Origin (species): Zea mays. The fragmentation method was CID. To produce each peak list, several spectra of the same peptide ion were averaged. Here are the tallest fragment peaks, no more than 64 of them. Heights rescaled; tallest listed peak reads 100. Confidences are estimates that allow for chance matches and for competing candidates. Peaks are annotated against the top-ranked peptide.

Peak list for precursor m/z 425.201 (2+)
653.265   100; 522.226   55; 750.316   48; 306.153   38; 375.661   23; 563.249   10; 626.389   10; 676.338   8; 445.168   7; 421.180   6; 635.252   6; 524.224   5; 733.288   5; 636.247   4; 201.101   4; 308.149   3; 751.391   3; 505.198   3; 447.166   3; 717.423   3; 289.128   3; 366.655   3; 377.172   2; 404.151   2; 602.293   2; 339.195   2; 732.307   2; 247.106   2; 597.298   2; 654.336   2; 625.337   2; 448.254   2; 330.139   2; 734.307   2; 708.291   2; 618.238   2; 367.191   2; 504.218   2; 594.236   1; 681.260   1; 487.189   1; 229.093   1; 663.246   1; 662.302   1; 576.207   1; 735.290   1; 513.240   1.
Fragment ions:
m/z 306.153: y2
m/z 421.180: y3
m/z 522.226: y4
m/z 653.265: y5
m/z 750.316: y6
m/z 375.661: y6++
m/z 289.128: y2-NH3
m/z 404.151: y3-NH3
m/z 504.218: y4-H2O
m/z 505.198: y4-NH3
m/z 635.252: y5-H2O
m/z 732.307: y6-H2O
m/z 733.288: y6-NH3
m/z 366.655: y6-H2O++
m/z 201.101: int PM-CO
m/z 229.093: int PM
m/z 330.139: int PMT
m/z 445.168: int PMTD
m/z 576.207: int PMTDM
m/z 636.247: y5-H2O isotope
Proposed sequence: VPMTDMR
Probability correct: 0.99
Other candidates: none found
Modifications: none | Share of listed intensity explained: 80% | Bonds covered: 5 of 6 | Residues whose order the peaks leave open: M6-R7